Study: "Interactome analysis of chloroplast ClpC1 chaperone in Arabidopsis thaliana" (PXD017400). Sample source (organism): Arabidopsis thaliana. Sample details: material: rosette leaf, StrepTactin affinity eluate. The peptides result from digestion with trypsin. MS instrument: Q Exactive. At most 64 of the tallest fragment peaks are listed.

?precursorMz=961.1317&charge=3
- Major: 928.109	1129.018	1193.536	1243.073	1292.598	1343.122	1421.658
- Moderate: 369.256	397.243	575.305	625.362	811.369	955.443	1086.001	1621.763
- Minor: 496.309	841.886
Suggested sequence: VPTVVESSSSSTVEASNSAEKTEPTTEK
How sure: 0.90
Other contenders: none found
PTMs: none
Chemical formula: C118H197N31O52
Calculated mass: 2880.3724 Da
Share of listed intensity explained: 92%
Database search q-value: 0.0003
Protein match: DEAD-box ATP-dependent RNA helicase 38 (RH38, Q93ZG7)
Location: 8-35
Protein's organism: Arabidopsis thaliana
Neutral mass: 2880.373 Da
Order taken from the database: S7-V13, E14-A15, S16-E23, P24-K28
Ions assigned: {"y5": 575.305, "y13": 1421.658, "y15": 1621.763, "y15++": 811.369, "y22++": 1129.018, "y23++": 1193.536, "y24++": 1243.073, "y25++": 1292.598, "y26++": 1343.122, "y27+++": 928.109, "b4": 397.243, "b5": 496.309, "b6": 625.362, "p-NH3+++": 955.443}